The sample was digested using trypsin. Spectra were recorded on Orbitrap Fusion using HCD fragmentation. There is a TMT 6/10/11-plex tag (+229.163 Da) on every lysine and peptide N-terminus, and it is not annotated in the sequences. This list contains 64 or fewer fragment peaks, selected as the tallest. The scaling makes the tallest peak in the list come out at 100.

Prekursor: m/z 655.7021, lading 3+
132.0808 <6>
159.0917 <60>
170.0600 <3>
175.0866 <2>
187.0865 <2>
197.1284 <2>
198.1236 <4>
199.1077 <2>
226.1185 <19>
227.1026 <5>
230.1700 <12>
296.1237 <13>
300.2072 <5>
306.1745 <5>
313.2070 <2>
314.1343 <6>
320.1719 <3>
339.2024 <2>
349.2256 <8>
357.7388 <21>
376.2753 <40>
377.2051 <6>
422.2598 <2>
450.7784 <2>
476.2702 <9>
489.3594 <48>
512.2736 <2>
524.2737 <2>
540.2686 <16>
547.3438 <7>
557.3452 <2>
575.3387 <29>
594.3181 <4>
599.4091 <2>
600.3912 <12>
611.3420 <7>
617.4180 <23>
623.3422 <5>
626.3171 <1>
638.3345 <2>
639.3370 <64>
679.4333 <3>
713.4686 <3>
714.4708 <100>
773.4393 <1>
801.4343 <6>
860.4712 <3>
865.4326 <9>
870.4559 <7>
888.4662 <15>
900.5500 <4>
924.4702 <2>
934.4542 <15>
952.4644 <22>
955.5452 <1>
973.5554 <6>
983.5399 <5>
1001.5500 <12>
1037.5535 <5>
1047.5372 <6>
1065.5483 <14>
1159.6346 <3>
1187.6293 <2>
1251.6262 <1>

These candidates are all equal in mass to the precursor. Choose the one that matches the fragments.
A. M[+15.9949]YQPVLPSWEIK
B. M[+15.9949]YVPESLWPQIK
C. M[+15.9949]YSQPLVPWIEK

B, i.e. M[+15.9949]YVPESLWPQIK.

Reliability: very high, 99%
Fragment annotation:
y4+: 714.4708
b3+: 639.3370
imm(W): 159.0917
y2+: 489.3594
y1+: 376.2753
b3-CH4SO+: 575.3387
y3+: 617.4180
b6+: 952.4644
y4++: 357.7388
int PQ: 226.1185
b2+: 540.2686
b6-CH4SO+: 888.4662
b6-H2O+: 934.4542
b7+: 1065.5483
int PES-H2O: 296.1237
whole tag: 230.1700
y3-NH3+: 600.3912
b7-CH4SO+: 1001.5500
b2-CH4SO+: 476.2702
b5+: 865.4326
y4-NH3++: 349.2256
a3+: 611.3420
b5-CH4SO+: 801.4343
b7-H2O+: 1047.5372
b1+: 377.2051
int PES: 314.1343
int PE: 227.1026
a7+: 1037.5535
int PQ-CO: 198.1236
y5+: 900.5500
int VP: 197.1284
int PQI: 339.2024
a6+: 924.4702
a2+: 512.2736
int PE-CO: 199.1077
y3-H2O+: 599.4091
b8-CH4SO+: 1187.6293
y5++: 450.7784
b8+: 1251.6262